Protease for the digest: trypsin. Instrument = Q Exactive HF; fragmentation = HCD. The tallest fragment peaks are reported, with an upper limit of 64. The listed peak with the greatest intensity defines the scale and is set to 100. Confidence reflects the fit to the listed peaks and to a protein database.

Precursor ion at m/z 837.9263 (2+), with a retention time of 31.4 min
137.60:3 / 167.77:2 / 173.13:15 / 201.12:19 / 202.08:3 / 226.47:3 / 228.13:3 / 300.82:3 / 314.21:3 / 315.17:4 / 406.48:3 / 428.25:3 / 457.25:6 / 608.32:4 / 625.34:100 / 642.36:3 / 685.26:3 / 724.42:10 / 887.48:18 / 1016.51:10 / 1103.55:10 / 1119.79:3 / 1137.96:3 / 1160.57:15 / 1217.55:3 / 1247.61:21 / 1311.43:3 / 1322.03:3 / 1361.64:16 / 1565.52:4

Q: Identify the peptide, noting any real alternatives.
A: SLLNSGSEYVPAGPQR (confidence 0.99)

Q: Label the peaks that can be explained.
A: y4 = 457.25 | y6 = 625.34 | y7 = 724.42 | y8 = 887.48 | y9 = 1016.51 | y10 = 1103.55 | y11 = 1160.57 | y12 = 1247.61 | y13 = 1361.64 | b2 = 201.12 | b3 = 314.21 | b4 = 428.25 | y6-NH3 = 608.32 | a2 = 173.13 | internal NS = 202.08 | internal LNS = 315.17

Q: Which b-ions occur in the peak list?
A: b2, b3 and b4.

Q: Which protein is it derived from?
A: Lysyl oxidase homolog 1 (LOXL1, Q08397), residues 53 to 68.

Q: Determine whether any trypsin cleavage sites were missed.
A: None present.